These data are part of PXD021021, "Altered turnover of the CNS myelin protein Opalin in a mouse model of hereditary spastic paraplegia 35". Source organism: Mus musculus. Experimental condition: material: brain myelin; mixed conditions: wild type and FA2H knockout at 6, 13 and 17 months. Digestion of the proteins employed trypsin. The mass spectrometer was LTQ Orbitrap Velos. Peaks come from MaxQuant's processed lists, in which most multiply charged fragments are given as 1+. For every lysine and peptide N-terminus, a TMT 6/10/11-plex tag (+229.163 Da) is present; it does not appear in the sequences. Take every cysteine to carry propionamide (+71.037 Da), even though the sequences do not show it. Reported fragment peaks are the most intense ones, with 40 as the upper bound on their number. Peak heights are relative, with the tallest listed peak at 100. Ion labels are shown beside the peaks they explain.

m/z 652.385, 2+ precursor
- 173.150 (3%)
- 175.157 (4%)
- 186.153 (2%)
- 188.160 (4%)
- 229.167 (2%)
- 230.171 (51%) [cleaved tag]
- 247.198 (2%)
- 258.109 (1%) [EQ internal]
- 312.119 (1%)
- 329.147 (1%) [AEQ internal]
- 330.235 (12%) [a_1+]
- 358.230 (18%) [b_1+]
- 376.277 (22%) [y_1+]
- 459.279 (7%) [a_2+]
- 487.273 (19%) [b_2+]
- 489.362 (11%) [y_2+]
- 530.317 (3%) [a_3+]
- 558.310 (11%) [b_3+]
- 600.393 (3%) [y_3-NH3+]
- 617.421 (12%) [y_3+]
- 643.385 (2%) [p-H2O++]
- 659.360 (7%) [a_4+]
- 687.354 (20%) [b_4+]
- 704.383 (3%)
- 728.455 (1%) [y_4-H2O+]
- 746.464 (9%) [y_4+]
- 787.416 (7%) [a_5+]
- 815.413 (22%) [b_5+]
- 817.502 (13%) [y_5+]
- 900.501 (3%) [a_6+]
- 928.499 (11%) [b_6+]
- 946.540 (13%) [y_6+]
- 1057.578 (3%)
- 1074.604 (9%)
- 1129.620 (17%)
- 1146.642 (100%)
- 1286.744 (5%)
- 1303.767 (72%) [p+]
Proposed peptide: QEAEQLK
Posterior probability: 99%
Next best: none found
Molecular formula: C51[13C]8H100N12[15N]2O18
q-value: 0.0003